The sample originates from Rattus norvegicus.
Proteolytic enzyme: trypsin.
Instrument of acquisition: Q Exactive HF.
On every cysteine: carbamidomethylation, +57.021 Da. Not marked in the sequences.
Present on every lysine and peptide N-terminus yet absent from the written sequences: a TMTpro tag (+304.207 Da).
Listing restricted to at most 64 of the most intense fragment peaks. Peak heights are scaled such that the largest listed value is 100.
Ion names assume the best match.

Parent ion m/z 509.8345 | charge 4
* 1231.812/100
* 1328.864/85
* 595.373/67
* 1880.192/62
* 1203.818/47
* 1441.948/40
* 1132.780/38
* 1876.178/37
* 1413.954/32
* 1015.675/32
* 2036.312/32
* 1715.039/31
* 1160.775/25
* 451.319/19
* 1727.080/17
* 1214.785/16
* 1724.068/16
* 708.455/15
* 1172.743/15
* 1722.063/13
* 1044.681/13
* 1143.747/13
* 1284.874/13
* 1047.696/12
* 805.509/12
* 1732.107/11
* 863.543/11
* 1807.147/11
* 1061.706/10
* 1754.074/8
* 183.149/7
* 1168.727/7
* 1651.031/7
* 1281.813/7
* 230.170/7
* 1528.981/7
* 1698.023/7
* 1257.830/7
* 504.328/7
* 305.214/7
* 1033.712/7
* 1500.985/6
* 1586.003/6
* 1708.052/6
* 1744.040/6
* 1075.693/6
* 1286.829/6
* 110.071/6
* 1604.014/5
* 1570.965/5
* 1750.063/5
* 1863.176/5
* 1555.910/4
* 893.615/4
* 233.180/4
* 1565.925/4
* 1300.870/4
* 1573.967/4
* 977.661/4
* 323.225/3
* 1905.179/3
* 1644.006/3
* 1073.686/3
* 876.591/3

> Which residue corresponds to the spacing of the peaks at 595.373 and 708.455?
A residue mass of 113.084, that of leucine or isoleucine (L/I), matches the observed gap of 113.082.

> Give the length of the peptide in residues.
11 amino acid residues.

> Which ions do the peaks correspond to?
y1+ +K at 451.319; y3+ +SG at 595.373; y4+ +L at 708.455; y5+ +P at 805.509; b2+ +KR at 893.615; b4+ +PA at 1061.706; b5+ +V at 1160.775; b6+ +A at 1231.812; b7+ +P at 1328.864; b8+ +L at 1441.948; b9+ +S at 1528.981; b10+ +G at 1586.003; b2-NH3+ at 876.591; b4-NH3+ at 1044.681; b5-NH3+ at 1143.747; b6-NH3+ at 1214.785; a4+ at 1033.712; a5+ at 1132.780; a6+ at 1203.818; a7+ at 1300.870; a8+ at 1413.954; a9+ at 1500.985; parent+ at 2036.312; tag ion at 305.214

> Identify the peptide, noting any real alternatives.
KRPAVAPLSGK (prob. 0.99)

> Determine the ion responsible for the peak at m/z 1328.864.
The peak at m/z 1328.864 belongs to b7+, i.e. the first 7 residues (KRPAVAP), charge 1+.

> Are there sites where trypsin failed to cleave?
1, C-terminal to K1.

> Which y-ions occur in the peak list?
y1, y3, y4 and y5.